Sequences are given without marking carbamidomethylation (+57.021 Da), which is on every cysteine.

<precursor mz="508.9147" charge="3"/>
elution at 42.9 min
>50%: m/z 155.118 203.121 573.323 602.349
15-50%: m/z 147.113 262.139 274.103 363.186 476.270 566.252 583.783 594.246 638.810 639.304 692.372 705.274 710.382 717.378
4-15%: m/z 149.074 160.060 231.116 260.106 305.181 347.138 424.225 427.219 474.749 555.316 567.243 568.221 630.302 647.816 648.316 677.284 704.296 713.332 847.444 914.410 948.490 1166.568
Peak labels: 147.113 y1, 203.121 a2, 231.116 b2, 260.106 int. MQ, 262.139 y2, 347.138 int. MQS, 363.186 y3, 424.225 y7^2+, 427.219 int. PLTD, 474.749 y8^2+, 476.270 y4, 555.316 y5-H2O, 573.323 y5, 583.783 y10^2+, 638.810 y11-H2O^2+, 639.304 y11-NH3^2+, 647.816 y11^2+, 648.316 y11^2+ iso1, 692.372 y6-H2O, 710.382 y6, 713.332 y12^2+, 847.444 y7, 948.490 y8, 1166.568 y10
Suggested sequence: VMQSMTHHPLTDK
Confidence: 0.99
Other contenders: nothing close
Elemental formula: C64H105N19O20S2; Explained intensity: 59%; Bonds covered: 11 of 12; Organism: Bdellovibrio bacteriovorus; Observed mass: 1523.722 Da; Order not fixed by the main ion series: S4-M5

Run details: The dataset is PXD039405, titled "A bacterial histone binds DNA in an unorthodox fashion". Sample conditions: organism: Bdellovibrio bacteriovorus; material: cells; extract: whole cell extract; method: Q Exactive, HCD, 120 min gradient. Protein cleavage by trypsin. Precursor fragmentation: HCD.